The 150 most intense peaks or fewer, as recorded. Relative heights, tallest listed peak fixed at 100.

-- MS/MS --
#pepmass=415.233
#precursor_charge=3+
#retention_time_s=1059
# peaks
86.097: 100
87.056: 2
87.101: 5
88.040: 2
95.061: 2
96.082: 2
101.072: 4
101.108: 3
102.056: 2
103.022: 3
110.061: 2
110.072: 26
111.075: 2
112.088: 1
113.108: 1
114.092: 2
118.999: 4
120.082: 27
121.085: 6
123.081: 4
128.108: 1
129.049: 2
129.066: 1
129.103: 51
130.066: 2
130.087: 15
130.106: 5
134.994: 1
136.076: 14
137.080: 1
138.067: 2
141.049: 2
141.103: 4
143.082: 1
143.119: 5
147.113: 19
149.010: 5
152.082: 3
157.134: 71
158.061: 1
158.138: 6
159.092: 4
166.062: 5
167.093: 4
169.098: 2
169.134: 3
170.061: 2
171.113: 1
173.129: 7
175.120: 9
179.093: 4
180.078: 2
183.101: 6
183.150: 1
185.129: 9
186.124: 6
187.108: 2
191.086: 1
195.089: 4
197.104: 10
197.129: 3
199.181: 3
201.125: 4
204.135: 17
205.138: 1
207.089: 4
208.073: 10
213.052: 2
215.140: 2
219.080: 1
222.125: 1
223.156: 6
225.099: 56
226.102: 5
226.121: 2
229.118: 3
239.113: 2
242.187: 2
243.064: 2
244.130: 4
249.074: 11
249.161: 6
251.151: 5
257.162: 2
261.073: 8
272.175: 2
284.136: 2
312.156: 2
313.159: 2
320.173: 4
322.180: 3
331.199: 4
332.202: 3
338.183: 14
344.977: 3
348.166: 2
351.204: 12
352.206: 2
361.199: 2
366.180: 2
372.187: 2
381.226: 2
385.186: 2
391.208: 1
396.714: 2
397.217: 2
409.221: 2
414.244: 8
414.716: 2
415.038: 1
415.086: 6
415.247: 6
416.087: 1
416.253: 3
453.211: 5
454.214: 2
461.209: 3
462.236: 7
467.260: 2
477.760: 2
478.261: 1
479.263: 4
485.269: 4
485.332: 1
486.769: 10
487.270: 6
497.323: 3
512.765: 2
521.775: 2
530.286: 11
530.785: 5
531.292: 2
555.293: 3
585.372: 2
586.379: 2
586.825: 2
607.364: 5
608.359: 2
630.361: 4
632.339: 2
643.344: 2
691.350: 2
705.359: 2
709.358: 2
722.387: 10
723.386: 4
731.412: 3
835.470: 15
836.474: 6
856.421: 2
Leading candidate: AISHIDKQFGK - confident, 99%
Chemical formula: C56H90N16O16 | Calculated monoisotopic mass: 1242.6721 Da | Matched intensity: 70% | Backbone bonds with an ion: 10 of 10 | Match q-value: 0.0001 | Organism: Kuenenia stuttgartiensis | Neutral mass: 1242.677 Da
What each peak is: 147.113 y1, 204.135 y2, 351.204 y3, 479.263 y4, 607.364 y5, 722.387 y6, 835.470 y7, 486.769 y8^2+, 530.286 y9^2+, 586.825 y10^2+, 185.129 b2, 409.221 b4, 129.103 y1-H2O, 130.087 y1-NH3, 186.124 y2-H2O, 187.108 y2-NH3, 462.236 y4-NH3, 705.359 y6-NH3, 477.760 y8-H2O^2+, 521.775 y9-NH3^2+, 391.208 b4-H2O, 157.134 a2, 381.226 a4, 173.129 int. IS-CO, 197.104 int. SH-CO, 201.125 int. IS, 207.089 int. SH-H2O, 223.156 int. HI-CO, 225.099 int. SH, 229.118 int. ID, 244.130 int. DK, 251.151 int. HI, 257.162 int. KQ, 320.173 int. ISH-H2O, 338.183 int. ISH, 366.180 int. HID, 372.187 int. DKQ, 453.211 int. SHID, 86.097 imm(L/I), 88.040 imm(D), 101.072 imm(Q), 101.108 imm(K), 110.072 imm(H), 120.082 imm(F), 87.101 imm(L/I) M+1, 111.075 imm(H) M+1, 121.085 imm(F) M+1, 130.106 y1-H2O M+1, 158.138 a2 M+1, 205.138 y2 M+1, 226.102 int. SH M+1, 352.206 y3 M+1, 454.214 int. SHID M+1, 478.261 y8-H2O^2+ M+1, 487.270 y8^2+ M+1, 530.785 y9^2+ M+1, 531.292 y9^2+ M+2, 723.386 y6 M+1, 836.474 y7 M+1

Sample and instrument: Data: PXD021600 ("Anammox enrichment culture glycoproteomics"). Organisms in this study: Candidatus Kuenenia stuttgartensis and Candidatus Brocadia sapporoensis. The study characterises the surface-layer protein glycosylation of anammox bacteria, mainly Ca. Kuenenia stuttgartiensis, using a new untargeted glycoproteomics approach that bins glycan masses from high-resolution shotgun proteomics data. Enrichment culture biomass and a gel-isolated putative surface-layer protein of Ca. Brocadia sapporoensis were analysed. Experimental condition: material: enrichment culture biomass. Enzymatic digestion was performed using trypsin. Fragment spectra were generated by HCD and measured on Q Exactive.